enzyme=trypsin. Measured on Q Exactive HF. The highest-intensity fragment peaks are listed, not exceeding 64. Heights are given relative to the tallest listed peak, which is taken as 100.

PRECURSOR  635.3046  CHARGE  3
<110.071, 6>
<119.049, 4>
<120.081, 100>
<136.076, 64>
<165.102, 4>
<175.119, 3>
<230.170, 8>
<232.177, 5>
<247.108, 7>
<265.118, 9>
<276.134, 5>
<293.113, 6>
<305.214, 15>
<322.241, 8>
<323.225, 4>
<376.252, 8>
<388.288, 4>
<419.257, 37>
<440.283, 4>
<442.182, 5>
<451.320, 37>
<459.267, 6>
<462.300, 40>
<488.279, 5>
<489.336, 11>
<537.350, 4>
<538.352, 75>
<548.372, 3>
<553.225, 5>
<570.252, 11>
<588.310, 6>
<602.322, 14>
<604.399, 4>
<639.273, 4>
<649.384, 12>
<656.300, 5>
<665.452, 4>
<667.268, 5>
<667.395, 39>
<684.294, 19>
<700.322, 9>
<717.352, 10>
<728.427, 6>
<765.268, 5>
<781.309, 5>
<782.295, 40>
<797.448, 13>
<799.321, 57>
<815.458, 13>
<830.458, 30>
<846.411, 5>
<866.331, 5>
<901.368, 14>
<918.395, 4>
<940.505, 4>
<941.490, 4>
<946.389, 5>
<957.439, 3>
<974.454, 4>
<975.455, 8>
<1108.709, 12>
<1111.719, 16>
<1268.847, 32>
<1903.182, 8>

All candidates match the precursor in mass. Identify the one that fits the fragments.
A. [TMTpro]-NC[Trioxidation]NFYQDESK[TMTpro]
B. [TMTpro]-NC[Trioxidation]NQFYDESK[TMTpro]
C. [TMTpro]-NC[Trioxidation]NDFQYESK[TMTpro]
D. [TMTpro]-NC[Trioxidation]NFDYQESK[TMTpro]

C

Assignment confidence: probable, 90%
Explained peaks: F immonium = 120.08, Y immonium = 136.08, int. YE-CO = 265.12, int. FQ = 276.13, int. YE = 293.11, tag ion = 305.21, b1 = 419.26, y1 = 451.32, y2 = 538.35, b2-NH3 = 553.23, b2 = 570.25, y3-H2O = 649.38, a3 = 656.30, b3-NH3 = 667.27, y3 = 667.40, b3 = 684.29, b4-H2O = 781.31, b4-NH3 = 782.30, b4 = 799.32, y4 = 830.46, a5 = 918.40, y5-H2O = 940.51, y5-NH3 = 941.49, b5 = 946.39